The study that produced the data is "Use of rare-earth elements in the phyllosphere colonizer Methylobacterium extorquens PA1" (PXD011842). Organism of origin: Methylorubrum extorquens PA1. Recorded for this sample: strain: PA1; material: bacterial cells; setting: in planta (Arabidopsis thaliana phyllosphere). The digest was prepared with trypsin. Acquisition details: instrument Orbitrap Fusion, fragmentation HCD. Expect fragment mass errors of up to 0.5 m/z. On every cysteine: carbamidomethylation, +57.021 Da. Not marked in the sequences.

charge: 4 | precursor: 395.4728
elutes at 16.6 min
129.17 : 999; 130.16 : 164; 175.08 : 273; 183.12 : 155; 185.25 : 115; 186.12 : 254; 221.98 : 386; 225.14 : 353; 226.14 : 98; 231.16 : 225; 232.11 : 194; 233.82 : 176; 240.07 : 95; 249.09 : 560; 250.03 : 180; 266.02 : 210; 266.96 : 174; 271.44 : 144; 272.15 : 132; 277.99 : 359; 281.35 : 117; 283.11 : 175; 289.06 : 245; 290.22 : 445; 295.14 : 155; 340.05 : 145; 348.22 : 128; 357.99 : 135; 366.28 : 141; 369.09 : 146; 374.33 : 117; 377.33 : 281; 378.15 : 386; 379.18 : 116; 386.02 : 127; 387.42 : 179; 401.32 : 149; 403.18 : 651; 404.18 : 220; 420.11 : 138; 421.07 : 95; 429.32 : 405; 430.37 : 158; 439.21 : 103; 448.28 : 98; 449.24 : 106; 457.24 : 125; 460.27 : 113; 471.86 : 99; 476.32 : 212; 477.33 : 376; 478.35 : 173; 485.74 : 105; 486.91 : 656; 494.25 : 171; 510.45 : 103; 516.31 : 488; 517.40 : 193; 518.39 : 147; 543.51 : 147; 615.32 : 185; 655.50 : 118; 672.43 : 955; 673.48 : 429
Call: KHEVIDGKGVLNNR, probability 0.99
Mods: none
Elemental formula: C67H115N23O21
Calculated mass: 1577.8638 Da
Precursor error: -1.1 ppm
Intensity explained: 41%
Bond coverage: 9 of 13
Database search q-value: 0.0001
Precursor neutral mass: 1577.862 Da
Stretches of unproven order: K1-V4, G7-K8
Peak labels: y1 175.08, y2 289.06, y3 403.18, y4 516.31, y5 615.32, y6 672.43, y8^2 429.32, y9^2 486.91, y10^2 543.51, b4 494.25, y2-NH3 272.15, b2-NH3 249.09, b3-NH3 378.15, b3-NH3 iso1 379.18, y3 iso1 404.18, y4 iso1 517.40, y6 iso1 673.48